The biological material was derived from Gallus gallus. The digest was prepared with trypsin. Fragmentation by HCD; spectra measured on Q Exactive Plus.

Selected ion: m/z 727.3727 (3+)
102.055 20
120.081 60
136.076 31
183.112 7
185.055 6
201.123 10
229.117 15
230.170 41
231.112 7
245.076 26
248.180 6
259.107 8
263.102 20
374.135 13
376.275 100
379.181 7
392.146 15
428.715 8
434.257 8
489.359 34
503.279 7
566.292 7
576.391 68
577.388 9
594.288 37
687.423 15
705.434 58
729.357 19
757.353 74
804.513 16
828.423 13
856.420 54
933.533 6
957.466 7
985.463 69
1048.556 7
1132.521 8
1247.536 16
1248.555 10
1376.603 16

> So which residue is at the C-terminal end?
K, lysine.

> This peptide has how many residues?
Length: 14 residues.

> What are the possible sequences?
1. [TMT6plex]-GFC[Carbamidomethyl]YVEFDEVESLK[TMT6plex] (0.99)

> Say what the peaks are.
102.055 -> immonium E | 120.081 -> immonium F | 136.076 -> immonium Y | 183.112 -> int(SL-H2O) | 201.123 -> int(SL) | 229.117 -> int(VE) | 230.170 -> tag ion | 245.076 -> int(DE) | 263.102 -> int(FD) | 374.135 -> int(EFD-H2O) | 376.275 -> y1 | 392.146 -> int(EFD) | 434.257 -> b2 | 489.359 -> y2 | 566.292 -> a3 | 576.391 -> y3 | 594.288 -> b3 | 687.423 -> y4-H2O | 705.434 -> y4 | 729.357 -> a4 | 757.353 -> b4 | 828.423 -> a5 | 856.420 -> b5 | 933.533 -> y6 | 957.466 -> a6 | 985.463 -> b6 | 1132.521 -> b7 | 1376.603 -> b9

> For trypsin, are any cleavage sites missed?
None.

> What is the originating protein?
Eukaryotic translation initiation factor 4H (EIF4H, A0A8V1ANP9), residues 118 to 131 (shared; other genes: 1).